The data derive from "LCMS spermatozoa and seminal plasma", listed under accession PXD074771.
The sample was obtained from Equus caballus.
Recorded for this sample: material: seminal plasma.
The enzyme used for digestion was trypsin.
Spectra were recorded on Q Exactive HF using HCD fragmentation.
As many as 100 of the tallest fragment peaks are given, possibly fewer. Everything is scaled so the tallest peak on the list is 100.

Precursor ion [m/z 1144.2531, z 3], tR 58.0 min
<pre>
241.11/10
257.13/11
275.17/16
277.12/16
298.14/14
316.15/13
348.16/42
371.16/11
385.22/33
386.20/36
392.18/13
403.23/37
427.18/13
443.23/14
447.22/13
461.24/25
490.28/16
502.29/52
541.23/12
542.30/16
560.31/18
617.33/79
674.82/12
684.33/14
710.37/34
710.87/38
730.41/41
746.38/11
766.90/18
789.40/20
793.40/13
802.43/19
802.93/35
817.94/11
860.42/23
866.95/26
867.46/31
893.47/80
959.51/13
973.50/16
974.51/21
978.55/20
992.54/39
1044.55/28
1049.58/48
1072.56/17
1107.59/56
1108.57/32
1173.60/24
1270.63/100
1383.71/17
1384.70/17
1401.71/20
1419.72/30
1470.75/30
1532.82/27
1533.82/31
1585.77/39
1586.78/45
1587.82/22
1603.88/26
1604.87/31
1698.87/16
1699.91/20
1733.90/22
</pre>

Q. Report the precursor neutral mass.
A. The value is 3429.737 Da, the product of (m/z − 1.00728) and 3.

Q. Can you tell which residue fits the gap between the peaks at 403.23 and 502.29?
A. The difference is 99.06, which corresponds to valine (V), residue mass 99.07.

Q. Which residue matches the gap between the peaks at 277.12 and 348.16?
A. The observed gap, 71.04, agrees with the residue mass of alanine (A), 71.04.

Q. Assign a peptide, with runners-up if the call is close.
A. EFAIVPLHAAPSDALAEIDSLYDVYLDVQQK
P(correct): 0.99

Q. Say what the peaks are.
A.
mz,ion
257.13,internal QQ
275.17,y2
277.12,b2
298.14,internal IDS-H2O
316.15,internal IDS
348.16,b3
385.22,y3-H2O
386.20,y3-NH3
392.18,internal LYD
403.23,y3
443.23,b4-H2O
461.24,b4
490.28,internal PLHAA
502.29,y4
541.23,internal YDVY
542.30,b5-H2O
560.31,b5
617.33,y5
710.37,b14(2+)
710.87,b14(2+) M+1
730.41,y6
766.90,b15(2+)
793.40,y13(2+)
802.43,b16(2+)
802.93,b16(2+) M+1
866.95,b17(2+)
867.46,b17(2+) M+1
893.47,y7
978.55,b9
992.54,y8
1049.58,b10
1107.59,y9
1270.63,y10
1383.71,y11
1401.71,b14-H2O
1419.72,b14
1470.75,y12
1532.82,b15
1533.82,b15 M+1
1585.77,y13
1586.78,y13 M+1
1603.88,b16
1604.87,b16 M+1
1698.87,y14

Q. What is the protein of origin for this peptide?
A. Deoxyribonuclease-1 (DNASE1, Q4AEE3), residues 149 to 179.

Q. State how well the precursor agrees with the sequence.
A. Referenced to the computed m/z of 1144.2521, the error is +0.9 ppm.

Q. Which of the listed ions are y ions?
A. y2, y3, y4, y5, y6, y7, y8, y9, y10, y11, y12, y13 and y14.